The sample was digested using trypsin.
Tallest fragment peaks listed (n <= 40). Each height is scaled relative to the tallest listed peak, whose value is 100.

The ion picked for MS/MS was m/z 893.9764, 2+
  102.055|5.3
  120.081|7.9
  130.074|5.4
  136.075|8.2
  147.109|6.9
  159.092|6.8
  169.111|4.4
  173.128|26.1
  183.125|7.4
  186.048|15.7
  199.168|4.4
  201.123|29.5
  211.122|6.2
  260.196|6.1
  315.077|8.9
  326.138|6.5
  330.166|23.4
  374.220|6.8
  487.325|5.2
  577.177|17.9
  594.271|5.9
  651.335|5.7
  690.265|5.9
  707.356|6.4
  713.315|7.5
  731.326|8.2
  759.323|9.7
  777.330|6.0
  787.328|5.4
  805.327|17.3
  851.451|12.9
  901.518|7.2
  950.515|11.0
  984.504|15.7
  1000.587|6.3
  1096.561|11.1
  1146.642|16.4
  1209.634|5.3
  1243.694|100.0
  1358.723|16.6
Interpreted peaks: E immonium at 102.055, F immonium at 120.081, a2 at 173.128, b2 at 201.123, y2 at 260.196, b3 at 330.166, y5 at 651.335, y7 at 851.451, y8 at 950.515, y10 at 1146.642, y11 at 1243.694, y12 at 1358.723
Likeliest peptide: SLEVDPPVVSLFEDLK
Confidence in the match: confident, 99%
Modified residues: none
Elemental formula: C82H131N17O27
Theoretical neutral mass: 1785.9400 Da
Share of listed intensity explained: 53%
Backbone bonds with an ion: 9 of 15
Neutral mass: 1785.938 Da
Specificity: one end was not made by the enzyme
Stretches of unproven order: S1-L2, P7-V8, S10-L11, F12-D14, L15-K16